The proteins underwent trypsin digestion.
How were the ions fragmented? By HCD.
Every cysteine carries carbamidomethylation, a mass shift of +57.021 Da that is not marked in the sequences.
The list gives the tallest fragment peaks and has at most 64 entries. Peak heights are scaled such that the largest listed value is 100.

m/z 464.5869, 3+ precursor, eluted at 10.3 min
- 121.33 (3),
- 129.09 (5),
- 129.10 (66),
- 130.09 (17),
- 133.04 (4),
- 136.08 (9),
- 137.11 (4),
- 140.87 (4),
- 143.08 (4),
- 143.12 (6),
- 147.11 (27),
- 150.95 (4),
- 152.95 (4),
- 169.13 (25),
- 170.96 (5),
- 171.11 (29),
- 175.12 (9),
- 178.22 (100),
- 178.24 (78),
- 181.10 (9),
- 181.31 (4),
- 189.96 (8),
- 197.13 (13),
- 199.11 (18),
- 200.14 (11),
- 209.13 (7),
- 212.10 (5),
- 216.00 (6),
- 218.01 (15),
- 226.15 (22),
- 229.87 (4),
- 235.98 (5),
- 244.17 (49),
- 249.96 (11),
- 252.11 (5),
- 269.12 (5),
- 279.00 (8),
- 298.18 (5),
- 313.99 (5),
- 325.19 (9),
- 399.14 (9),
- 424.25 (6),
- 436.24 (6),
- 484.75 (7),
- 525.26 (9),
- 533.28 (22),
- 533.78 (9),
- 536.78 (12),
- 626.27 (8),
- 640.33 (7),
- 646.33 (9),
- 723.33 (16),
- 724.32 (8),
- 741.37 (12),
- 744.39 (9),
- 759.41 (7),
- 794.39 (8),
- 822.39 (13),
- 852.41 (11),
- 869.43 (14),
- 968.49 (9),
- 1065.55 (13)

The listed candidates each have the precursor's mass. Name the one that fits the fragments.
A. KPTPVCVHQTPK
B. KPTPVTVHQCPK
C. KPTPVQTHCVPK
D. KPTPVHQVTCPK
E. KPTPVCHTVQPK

Candidate C. For the b and y ions, the match counts are 9 for A, 9 for B, 12 for C, 9 for D and 9 for E.

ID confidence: confident, 99%
Interpreted peaks:
y_1 147.11
y_2 244.17
y_5 640.33
y_6 741.37
y_7 869.43
y_8 968.49
y_8^2+ 484.75
y_9 1065.55
y_9^2+ 533.28
b_2 226.15
b_4 424.25
b_9^2+ 525.26
y_1-H2O 129.10
y_1-NH3 130.09
y_7-NH3 852.41
b_2-NH3 209.13
b_8-H2O^2+ 436.24
int(TPV) 298.18
int(PVQ) 325.19
int(THC) 399.14
C(cam) immonium 133.04